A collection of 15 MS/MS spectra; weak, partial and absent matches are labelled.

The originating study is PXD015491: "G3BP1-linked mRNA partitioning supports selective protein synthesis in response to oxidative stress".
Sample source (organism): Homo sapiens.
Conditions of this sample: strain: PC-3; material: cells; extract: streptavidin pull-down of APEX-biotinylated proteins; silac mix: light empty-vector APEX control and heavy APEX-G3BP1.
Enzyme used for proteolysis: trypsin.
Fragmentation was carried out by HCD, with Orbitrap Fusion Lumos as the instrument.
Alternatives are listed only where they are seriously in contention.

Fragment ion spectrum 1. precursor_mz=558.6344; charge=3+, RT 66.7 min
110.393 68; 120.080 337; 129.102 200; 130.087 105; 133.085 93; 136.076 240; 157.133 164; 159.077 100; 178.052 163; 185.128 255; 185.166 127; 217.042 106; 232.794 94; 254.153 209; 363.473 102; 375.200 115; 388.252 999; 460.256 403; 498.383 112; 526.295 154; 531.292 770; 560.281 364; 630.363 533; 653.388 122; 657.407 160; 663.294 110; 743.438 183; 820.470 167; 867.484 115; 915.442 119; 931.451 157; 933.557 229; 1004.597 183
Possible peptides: {"LLNNAFEELVAFQR[+10.0083]": "high, 90%"}
Share of listed intensity explained: 38%
Order taken from the database: L1-A5, F6-E8, F12-Q13
Annotated peaks: imm. F (120.080), y1 (185.128), y3 (460.256), b5 (526.295), y4 (531.292), y5 (630.363), y6 (743.438), b8 (931.451)

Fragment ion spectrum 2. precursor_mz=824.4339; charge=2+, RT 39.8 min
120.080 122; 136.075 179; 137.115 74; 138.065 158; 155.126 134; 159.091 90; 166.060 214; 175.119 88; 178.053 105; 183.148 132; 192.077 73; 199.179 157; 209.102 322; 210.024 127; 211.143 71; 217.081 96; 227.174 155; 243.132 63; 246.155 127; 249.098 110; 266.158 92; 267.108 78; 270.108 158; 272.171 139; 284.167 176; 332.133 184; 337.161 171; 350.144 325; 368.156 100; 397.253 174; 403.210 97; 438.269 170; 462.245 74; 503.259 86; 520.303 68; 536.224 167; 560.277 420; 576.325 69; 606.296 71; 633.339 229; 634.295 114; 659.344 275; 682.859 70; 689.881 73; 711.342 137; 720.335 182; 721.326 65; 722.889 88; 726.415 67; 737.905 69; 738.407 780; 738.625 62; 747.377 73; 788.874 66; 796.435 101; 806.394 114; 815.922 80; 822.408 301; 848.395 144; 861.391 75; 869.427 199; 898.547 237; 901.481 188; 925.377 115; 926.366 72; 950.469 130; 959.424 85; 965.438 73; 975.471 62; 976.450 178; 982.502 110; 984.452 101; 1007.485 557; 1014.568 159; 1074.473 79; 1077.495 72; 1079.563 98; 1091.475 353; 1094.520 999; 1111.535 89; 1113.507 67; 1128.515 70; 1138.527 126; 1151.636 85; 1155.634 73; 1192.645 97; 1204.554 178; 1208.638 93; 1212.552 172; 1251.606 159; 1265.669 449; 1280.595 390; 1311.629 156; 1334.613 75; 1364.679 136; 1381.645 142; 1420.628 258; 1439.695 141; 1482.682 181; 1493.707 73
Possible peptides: {"GDPIGGHINNYLLEK[+8.0142]": "very high, 99%"}
Share of listed intensity explained: 26%
Order taken from the database: G1-D2
Annotated peaks: imm. Y (136.075), y1-18 (137.115), y1 (155.126), y2-18 (266.158), b3 (270.108), y2 (284.167), y3 (397.253), internal-PIGGH (462.245), y9(2+) (576.325), a7 (606.296), y11(2+) (633.339), b7 (634.295), b13(2+) (682.859), y12(2+) (689.881), y13(2+) (738.407), b8 (747.377), parent-17(2+) (815.922), y7 (901.481), b10 (975.471), y8 (1014.568), b11 (1138.527), y9 (1151.636), y10 (1208.638), b12 (1251.606), y11 (1265.669), b13 (1364.679)

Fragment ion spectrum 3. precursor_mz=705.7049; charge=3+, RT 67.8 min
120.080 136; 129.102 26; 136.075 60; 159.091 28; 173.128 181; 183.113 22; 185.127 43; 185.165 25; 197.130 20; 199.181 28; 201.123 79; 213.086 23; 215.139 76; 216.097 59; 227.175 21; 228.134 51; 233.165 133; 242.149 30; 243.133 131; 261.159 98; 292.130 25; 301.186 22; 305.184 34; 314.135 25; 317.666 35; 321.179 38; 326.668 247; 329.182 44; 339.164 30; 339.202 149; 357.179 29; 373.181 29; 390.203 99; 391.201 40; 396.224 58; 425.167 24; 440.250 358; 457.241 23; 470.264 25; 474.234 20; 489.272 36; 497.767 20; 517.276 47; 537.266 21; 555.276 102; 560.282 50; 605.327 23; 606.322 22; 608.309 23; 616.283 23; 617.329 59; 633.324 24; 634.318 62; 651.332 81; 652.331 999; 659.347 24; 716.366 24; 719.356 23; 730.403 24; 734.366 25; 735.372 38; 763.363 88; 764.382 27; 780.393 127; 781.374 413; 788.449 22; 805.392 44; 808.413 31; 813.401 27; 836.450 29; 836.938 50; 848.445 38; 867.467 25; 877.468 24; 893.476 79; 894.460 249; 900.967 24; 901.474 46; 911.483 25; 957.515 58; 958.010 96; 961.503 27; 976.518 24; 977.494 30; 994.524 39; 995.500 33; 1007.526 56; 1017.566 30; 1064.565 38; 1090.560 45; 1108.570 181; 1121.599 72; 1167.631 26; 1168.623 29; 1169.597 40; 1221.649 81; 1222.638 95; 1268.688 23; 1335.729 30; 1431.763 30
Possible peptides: {"FLEVQYLTGGLIEPDTPGR[+10.0083]": "very high, 99%"}
Share of listed intensity explained: 70%
Order taken from the database: F1-L2
Annotated peaks: imm. F (120.080), imm. Y (136.075), y1 (185.127), internal-LT-18 (197.130), internal-LI-28 (199.181), internal-PD (213.086), internal-LT (215.139), internal-TGG (216.097), internal-LI (227.175), internal-VQ (228.134), a2 (233.165), y2 (242.149), internal-LE (243.133), b2 (261.159), internal-QY (292.130), internal-PDT (314.135), y6-18(2+) (317.666), y6(2+) (326.668), internal-LTGG (329.182), y3 (339.202), internal-EVQ (357.179), b3 (390.203), internal-VQY (391.201), y4 (440.250), internal-LEVQ (470.264), b4 (489.272), y5-18 (537.266), y5 (555.276), b5 (617.329), y6-18 (634.318), y6 (652.331), b6-17 (763.363), b6 (780.393), y7 (781.374), b7 (893.476), y8 (894.460), b8-18 (976.518), b8-17 (977.494), b8 (994.524), y10 (1064.565), b10-18 (1090.560), b10 (1108.570), b11 (1221.649), y12 (1222.638), y13 (1335.729)

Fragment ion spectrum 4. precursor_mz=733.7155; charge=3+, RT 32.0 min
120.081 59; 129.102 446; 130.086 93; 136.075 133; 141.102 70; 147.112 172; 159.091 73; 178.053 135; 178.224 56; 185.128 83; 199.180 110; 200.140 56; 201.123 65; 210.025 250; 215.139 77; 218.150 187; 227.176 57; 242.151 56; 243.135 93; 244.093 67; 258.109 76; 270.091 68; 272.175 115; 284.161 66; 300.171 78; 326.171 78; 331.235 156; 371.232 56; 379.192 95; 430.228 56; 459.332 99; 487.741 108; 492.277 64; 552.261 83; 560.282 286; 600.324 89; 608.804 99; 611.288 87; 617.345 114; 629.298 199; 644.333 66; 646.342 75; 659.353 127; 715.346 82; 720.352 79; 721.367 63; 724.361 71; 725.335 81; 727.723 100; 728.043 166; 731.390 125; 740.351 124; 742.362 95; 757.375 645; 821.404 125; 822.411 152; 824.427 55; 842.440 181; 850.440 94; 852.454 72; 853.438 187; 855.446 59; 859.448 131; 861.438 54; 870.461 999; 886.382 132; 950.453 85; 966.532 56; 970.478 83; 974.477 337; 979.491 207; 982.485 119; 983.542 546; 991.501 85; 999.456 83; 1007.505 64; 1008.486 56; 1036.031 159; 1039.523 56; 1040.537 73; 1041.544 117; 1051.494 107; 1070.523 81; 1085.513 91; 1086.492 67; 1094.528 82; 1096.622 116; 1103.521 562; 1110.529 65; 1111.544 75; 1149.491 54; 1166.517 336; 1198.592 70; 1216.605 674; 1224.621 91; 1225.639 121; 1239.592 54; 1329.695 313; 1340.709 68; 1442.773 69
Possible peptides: {"QLQQTVR[+14.0157]DLESKDEVPGSR": "very low, 15%", "QLQQTVRD[+14.0157]LESKDEVPGSR": "very low, 15%"}
Annotated peaks (first sequence): b2 (242.151), y9(2+) (487.741), y10(2+) (552.261), y11(2+) (608.804), y6 (644.333), parent-18(3+) (727.723), parent-17(3+) (728.043), y13-18(2+) (742.362), y15-18(2+) (842.440), y17-18(2+) (970.478), y9 (974.477), y17(2+) (979.491), y18(2+) (1036.031), y10-18 (1085.513), y10-17 (1086.492), b9 (1096.622), y10 (1103.521), y11-18 (1198.592), y11 (1216.605), b10 (1225.639)

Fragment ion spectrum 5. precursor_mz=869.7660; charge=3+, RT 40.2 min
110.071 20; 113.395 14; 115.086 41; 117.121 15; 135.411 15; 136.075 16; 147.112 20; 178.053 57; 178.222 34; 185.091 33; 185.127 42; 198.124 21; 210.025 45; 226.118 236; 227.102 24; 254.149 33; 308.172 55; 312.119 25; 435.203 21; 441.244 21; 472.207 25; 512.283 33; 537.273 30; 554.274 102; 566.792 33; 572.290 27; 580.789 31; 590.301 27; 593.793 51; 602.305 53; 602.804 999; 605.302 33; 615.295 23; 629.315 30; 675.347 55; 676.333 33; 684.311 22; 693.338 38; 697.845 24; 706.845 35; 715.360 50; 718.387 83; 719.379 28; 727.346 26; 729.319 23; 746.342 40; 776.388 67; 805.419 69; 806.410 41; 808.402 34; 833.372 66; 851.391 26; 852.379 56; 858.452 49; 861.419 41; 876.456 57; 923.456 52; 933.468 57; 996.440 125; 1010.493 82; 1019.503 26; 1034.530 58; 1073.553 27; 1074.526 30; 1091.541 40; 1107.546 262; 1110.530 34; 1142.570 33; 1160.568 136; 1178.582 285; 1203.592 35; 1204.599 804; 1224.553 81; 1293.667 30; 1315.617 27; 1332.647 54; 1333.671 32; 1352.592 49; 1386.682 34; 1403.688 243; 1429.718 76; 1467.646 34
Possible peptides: {"LGHPEALSAGTGSPQPPSFTYAQQR[+10.0083]": "very high, 99%"}
Share of listed intensity explained: 75%
Order taken from the database: L1-H3, P4-A6
Annotated peaks: imm. H (110.071), imm. Y (136.075), internal-SP (185.091), y1 (185.127), internal-PQ-28 (198.124), internal-PQ (226.118), internal-PE (227.102), b3 (308.172), y3 (441.244), y4 (512.283), b12-18(2+) (537.273), y9(2+) (554.274), b13-18(2+) (580.789), y10-18(2+) (593.793), y10(2+) (602.804), b6 (605.302), b14-18(2+) (629.315), y5 (675.347), b15-18(2+) (693.338), y12-17(2+) (706.845), y12(2+) (715.360), b7 (718.387), y6 (776.388), b8 (805.419), b9-18 (858.452), b9 (876.456), y7 (923.456), b10 (933.468), y8 (1010.493), b11 (1034.530), b12-18 (1073.553), b12 (1091.541), y9 (1107.546), b13-18 (1160.568), b13 (1178.582), y10 (1204.599), y11-17 (1315.617), y11 (1332.647), b15-17 (1386.682), b15 (1403.688), y12 (1429.718)

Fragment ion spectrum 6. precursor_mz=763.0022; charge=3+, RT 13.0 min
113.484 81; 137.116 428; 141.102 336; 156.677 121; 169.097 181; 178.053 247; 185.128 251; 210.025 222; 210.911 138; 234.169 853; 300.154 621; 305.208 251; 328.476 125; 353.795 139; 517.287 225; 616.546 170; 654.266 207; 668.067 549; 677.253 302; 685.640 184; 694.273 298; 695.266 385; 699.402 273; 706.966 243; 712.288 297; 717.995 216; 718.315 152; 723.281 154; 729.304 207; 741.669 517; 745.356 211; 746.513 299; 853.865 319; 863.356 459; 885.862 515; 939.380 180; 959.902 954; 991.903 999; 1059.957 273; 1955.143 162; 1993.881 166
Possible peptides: {"APK[+8.0142]PDGPGGGPGGSHM[+15.9949]GGNYGDDR[+10.0083]": "moderate, 75%", "APK[+8.0142]PDGPGGGP[+15.9949]GGSHMGGNYGDDR[+10.0083]": "very low, 10%"}
Annotated peaks (first sequence): a2 (141.102), b2 (169.097), y1 (185.128), y2 (300.154), b3 (305.208), b5 (517.287), parent-64(3+) (741.669), y19-64(2+) (853.865), y8 (863.356), y19(2+) (885.862), y21-64(2+) (959.902), y21(2+) (991.903), y22(2+) (1059.957)

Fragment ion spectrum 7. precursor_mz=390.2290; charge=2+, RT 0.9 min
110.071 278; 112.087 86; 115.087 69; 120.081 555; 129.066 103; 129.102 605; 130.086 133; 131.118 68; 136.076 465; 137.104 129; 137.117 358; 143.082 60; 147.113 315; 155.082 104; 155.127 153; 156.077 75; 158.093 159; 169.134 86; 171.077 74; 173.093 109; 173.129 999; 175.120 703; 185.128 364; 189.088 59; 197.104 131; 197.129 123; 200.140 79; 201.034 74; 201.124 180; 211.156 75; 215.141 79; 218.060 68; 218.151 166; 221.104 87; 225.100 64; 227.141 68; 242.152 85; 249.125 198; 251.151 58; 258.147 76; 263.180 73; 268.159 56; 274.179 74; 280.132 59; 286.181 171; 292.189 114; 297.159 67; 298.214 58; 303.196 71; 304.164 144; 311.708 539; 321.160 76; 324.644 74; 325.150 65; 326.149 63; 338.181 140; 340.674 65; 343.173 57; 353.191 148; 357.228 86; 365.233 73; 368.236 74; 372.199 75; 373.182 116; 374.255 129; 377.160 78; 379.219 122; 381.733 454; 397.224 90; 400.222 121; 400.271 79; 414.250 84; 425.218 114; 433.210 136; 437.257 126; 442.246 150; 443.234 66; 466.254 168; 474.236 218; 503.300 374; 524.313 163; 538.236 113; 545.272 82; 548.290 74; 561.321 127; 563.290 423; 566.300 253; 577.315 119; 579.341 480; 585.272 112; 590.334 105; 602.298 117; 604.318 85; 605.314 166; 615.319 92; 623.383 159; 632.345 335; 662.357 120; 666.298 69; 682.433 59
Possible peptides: {"TVLSSHK[+8.0142]": "moderate, 80%"}
Annotated peaks: imm. H (110.071), y1-18 (137.117), y1 (155.127), a2 (173.129), b2 (201.124), y2-18 (274.179), y2 (292.189), b6-18(2+) (304.164), y3 (379.219), y4 (466.254), y5-18 (561.321), y5 (579.341)

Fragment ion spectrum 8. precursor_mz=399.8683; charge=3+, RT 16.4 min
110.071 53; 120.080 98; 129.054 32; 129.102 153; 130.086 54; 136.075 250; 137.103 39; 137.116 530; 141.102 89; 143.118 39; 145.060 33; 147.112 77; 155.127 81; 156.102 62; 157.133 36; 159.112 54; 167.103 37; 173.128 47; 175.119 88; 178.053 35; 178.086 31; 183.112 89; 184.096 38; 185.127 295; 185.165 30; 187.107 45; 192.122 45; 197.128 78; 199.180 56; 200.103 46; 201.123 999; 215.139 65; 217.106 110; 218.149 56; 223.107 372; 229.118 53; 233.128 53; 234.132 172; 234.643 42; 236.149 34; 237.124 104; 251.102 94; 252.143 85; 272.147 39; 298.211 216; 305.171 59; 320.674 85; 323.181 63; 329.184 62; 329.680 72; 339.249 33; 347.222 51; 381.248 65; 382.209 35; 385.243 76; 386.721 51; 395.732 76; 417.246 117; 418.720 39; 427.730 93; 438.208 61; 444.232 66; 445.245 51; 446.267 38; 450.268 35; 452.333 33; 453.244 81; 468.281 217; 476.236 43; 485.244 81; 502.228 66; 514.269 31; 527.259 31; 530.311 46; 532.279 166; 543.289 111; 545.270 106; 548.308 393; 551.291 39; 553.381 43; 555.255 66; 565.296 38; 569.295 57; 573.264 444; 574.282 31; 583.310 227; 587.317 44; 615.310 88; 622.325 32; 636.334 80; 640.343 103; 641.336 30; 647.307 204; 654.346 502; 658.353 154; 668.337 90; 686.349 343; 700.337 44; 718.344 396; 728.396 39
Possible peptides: {"DLDK[+8.0142]ADSM[+15.9949]IR[+10.0083]": "very high, 99%"}
Share of listed intensity explained: 37%
Order taken from the database: D1-L2
Annotated peaks: y1 (185.127), a2 (201.123), b2 (229.118), y2 (298.211), internal-DK[+8.0142]A (323.181), y3-64 (381.248), y7-64(2+) (395.732), y7-18(2+) (418.720), y7(2+) (427.730), internal-DK[+8.0142]AD (438.208), y3 (445.245), y8-64(2+) (453.244), y4-64 (468.281), y8-18(2+) (476.236), y8(2+) (485.244), y4-18 (514.269), y4 (532.279), b5 (551.291), y5-64 (583.310), y5 (647.307), y6-64 (654.346), y6-18 (700.337), y6 (718.344)

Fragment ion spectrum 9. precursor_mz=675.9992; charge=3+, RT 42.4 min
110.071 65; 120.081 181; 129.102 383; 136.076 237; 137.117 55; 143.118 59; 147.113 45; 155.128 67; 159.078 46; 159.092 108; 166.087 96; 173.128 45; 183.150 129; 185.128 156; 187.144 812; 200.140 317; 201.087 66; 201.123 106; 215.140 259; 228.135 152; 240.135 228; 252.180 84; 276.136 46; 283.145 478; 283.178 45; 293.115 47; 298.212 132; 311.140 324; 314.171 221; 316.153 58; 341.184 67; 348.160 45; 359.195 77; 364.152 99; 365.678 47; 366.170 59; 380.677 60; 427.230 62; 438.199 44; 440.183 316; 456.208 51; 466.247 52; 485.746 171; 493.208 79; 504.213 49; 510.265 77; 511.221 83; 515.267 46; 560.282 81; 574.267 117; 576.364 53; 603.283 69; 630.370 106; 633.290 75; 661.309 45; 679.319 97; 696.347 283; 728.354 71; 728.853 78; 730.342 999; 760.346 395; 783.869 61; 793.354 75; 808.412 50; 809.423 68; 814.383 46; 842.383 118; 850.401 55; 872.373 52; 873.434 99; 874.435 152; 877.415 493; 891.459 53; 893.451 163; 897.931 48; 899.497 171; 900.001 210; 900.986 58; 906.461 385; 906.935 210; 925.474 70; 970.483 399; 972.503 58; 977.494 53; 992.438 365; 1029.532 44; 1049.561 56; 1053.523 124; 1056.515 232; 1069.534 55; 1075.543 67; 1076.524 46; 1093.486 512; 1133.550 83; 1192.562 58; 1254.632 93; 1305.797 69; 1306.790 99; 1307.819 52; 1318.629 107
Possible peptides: {"TLLDQHGQYPIWM[+15.9949]NQR[+10.0083]": "very high, 99%"}
Share of listed intensity explained: 29%
Order taken from the database: T1-L2, L3-Q5, G7-Q8, N14-Q15
Annotated peaks: imm. H (110.071), imm. Y (136.076), imm. W (159.092), y1 (185.128), a2 (187.144), b2 (215.140), y5(2+) (380.677), y3 (427.230), y7(2+) (485.746), y4-64 (510.265), y4 (574.267), y5-64 (696.347), y11(2+) (728.354), y11(2+) isotope (728.853), y5 (760.346), y12-17(2+) (783.869), y6 (873.434), b8 (893.451), y7 (970.483), b9 (1056.515), y8 (1133.550), y10-64 (1254.632), y10 (1318.629)

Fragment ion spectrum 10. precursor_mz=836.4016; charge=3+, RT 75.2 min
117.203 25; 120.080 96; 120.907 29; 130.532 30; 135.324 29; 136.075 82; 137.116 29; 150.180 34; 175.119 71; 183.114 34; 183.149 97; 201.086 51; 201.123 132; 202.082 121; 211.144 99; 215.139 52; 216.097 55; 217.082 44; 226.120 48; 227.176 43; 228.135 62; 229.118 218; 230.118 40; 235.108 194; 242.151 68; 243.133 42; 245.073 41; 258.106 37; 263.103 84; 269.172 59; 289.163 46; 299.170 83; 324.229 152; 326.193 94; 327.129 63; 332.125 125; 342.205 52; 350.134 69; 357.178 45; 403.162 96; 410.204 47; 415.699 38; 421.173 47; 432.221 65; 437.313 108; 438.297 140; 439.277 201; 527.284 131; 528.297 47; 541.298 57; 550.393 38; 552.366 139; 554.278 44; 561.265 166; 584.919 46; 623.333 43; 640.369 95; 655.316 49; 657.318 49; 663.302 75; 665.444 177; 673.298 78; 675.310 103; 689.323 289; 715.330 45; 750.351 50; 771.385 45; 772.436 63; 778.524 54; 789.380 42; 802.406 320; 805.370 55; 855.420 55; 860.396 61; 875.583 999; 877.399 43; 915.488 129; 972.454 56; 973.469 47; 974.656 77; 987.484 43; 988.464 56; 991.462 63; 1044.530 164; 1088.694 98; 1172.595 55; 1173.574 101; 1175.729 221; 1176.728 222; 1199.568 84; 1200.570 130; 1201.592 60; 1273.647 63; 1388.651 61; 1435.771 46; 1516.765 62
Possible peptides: {"DFSALESQLQDTQELLQEE[+14.0157]NR": "high, 85%"}
Share of listed intensity explained: 28%
Order taken from the database: D1-F2, S7-L9
Annotated peaks: imm. F (120.080), y1 (175.119), a2 (235.108), b2 (263.103), y2 (289.163), b3-18 (332.125), b3 (350.134), internal-LQD (357.178), b4-18 (403.162), b4 (421.173), y3 (432.221), y4 (561.265), b6 (663.302), y5 (689.323), y12-17(2+) (750.351), y6 (802.406), y7 (915.488), b9-18 (973.469), y16(2+) (987.484), b9 (991.462), y8 (1044.530), y9 (1172.595), y10 (1273.647), y11 (1388.651)

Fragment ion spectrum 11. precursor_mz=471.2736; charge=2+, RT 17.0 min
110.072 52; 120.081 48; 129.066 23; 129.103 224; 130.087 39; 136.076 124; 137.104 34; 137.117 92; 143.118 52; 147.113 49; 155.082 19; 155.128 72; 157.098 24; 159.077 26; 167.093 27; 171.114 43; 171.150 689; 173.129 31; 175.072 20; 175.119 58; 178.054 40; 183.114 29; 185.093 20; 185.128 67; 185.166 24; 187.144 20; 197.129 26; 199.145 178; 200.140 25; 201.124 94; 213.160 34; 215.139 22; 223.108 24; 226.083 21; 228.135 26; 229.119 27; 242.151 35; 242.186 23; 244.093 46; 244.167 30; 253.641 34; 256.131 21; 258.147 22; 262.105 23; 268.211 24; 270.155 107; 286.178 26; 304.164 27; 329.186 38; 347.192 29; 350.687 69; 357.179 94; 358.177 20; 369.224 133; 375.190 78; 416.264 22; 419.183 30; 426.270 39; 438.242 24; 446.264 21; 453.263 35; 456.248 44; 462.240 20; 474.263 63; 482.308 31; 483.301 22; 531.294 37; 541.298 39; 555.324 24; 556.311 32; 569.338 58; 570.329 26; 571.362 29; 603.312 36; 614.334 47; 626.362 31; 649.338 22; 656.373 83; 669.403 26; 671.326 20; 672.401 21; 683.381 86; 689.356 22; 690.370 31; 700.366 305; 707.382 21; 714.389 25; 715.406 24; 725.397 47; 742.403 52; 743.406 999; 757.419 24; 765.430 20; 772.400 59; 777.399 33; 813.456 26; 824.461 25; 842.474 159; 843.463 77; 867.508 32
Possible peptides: {"VVSSSIVDK[+8.0142]": "very high, 99%"}
Share of listed intensity explained: 50%
Order taken from the database: none
Annotated peaks: y1-18 (137.117), y1 (155.128), a2 (171.150), internal-SI-28 (173.129), internal-SS (175.072), internal-SI-18 (183.114), internal-IV-28 (185.166), b2 (199.145), internal-SI (201.124), internal-IV (213.160), internal-SSS-18 (244.093), internal-SSS (262.105), y2 (270.155), b3 (286.178), y3 (369.224), internal-SSSI (375.190), y4 (482.308), y5 (569.338), y6 (656.373), b7 (672.401), y7-18 (725.397), y7 (743.406), y8-18 (824.461), y8 (842.474)

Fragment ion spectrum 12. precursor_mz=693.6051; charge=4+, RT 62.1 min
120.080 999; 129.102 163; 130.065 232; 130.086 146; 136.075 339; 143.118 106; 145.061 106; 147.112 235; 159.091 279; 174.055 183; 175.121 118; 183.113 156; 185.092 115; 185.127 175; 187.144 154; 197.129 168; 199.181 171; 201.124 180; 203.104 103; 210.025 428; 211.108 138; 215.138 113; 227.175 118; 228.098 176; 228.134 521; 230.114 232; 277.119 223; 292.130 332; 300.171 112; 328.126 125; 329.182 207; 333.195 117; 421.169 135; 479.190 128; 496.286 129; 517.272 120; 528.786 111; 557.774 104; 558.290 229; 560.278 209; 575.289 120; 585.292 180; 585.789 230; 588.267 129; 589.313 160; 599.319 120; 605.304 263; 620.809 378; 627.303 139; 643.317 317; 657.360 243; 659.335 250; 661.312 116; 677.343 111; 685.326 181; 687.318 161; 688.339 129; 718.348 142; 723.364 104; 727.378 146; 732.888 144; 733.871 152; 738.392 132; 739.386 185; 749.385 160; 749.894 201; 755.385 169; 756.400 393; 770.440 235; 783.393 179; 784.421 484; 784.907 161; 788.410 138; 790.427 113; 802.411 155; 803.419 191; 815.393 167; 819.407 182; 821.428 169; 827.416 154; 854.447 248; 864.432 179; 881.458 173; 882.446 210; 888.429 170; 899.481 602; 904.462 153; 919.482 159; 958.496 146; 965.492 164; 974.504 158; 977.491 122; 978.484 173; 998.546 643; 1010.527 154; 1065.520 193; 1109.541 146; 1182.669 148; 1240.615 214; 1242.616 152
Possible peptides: {"SGFEPASLKEEVGEEAIVELVEN[-17.0265]GKK": "very low, 35%"}
Annotated peaks: imm. F (120.080), y1-18 (129.102), y1-17 (130.086), b2 (145.061), y1 (147.112), b3 (292.130), y6(2+) (329.182), b4 (421.169), y5 (558.290), y6 (657.360), y14(2+) (749.385), y14(2+) isotope (749.894), y7 (770.440), y22(3+) (784.421), y15-17(2+) (790.427), y23(3+) (827.416), y16-18(2+) (854.447), y8-18 (881.458), y8-17 (882.446), y8 (899.481), y9 (998.546), y11 (1182.669)

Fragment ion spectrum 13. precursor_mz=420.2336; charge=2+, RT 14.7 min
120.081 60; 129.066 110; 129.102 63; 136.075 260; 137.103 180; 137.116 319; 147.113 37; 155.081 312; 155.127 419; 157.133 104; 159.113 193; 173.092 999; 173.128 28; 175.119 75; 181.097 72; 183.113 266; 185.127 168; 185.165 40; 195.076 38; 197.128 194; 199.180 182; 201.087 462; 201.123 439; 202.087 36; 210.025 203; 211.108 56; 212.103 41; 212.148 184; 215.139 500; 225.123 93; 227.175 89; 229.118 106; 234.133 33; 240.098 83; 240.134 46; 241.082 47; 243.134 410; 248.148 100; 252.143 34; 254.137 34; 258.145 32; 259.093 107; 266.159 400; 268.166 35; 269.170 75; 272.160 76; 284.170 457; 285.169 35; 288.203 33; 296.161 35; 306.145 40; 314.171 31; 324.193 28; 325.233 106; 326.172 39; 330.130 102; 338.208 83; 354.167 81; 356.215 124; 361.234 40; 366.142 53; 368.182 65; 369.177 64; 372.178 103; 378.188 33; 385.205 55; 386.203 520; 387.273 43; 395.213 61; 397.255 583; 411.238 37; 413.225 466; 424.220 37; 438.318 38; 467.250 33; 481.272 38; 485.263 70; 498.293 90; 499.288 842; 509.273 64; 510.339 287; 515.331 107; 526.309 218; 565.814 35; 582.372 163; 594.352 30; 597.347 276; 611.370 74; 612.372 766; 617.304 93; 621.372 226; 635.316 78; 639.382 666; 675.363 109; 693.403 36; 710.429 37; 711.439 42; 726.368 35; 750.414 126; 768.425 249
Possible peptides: {"AEEILEK[+8.0142]": "very high, 99%"}
Share of listed intensity explained: 35%
Order taken from the database: none
Annotated peaks: y1-18 (137.116), y1 (155.127), a2 (173.092), b2 (201.087), y2-18 (266.159), y2 (284.170), b3 (330.130), internal-EEI-18 (354.167), internal-EEI (372.178), y3 (397.255), internal-EEIL (485.263), y4 (510.339), y5-18 (621.372), y5 (639.382), y6-18 (750.414), y6 (768.425)

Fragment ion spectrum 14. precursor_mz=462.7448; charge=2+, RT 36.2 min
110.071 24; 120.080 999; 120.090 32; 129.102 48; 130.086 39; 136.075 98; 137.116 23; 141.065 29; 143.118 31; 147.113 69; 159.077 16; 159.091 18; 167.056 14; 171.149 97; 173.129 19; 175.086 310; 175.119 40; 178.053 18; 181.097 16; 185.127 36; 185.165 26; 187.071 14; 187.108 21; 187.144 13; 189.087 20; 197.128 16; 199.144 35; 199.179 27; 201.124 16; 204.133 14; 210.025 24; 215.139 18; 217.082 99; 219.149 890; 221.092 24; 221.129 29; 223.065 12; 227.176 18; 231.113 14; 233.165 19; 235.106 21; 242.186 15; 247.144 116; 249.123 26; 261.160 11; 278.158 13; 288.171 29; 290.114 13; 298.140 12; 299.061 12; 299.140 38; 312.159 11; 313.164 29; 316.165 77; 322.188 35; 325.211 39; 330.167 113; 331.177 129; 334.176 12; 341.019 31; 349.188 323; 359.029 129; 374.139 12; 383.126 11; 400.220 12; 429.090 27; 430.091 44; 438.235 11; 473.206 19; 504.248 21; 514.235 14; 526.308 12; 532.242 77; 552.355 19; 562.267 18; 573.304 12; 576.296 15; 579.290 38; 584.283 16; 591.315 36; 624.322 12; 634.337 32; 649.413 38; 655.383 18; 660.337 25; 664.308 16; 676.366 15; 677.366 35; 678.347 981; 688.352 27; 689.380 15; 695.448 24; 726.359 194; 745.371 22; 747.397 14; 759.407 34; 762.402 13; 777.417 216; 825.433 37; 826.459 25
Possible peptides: {"FVSELW[+15.9949]K": "high, 90%"}
Share of listed intensity explained: 64%
Order taken from the database: E4-L5
Annotated peaks: imm. F (120.080), y1-18 (129.102), y1-17 (130.086), y1 (147.113), imm. W (159.091), internal-VS (187.108), internal-SE-28 (189.087), internal-SE (217.082), a2 (219.149), b2 (247.144), b3-18 (316.165), internal-SEL (330.167), y2-18 (331.177), b3 (334.176), y2 (349.188), internal-SELW[+15.9949] (532.242), y4-18 (573.304), y4 (591.315), y5-18 (660.337), y5 (678.347), y6-18 (759.407), y6 (777.417)

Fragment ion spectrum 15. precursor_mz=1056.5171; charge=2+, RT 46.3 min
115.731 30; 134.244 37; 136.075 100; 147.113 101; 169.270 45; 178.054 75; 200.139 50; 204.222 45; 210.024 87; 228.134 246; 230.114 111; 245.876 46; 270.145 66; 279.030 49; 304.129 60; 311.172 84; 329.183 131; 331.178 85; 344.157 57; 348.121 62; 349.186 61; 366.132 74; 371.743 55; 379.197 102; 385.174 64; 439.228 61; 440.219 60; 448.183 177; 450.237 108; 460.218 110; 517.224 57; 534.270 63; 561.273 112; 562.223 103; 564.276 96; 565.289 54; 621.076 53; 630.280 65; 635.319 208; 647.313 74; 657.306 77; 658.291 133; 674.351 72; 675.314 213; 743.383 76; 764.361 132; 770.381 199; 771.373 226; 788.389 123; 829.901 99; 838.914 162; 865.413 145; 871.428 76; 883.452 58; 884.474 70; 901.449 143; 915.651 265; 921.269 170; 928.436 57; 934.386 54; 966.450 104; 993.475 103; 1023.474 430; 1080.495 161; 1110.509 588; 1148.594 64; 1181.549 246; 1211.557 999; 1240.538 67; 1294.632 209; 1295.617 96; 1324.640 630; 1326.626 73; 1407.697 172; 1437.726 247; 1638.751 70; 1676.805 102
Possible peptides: no confident match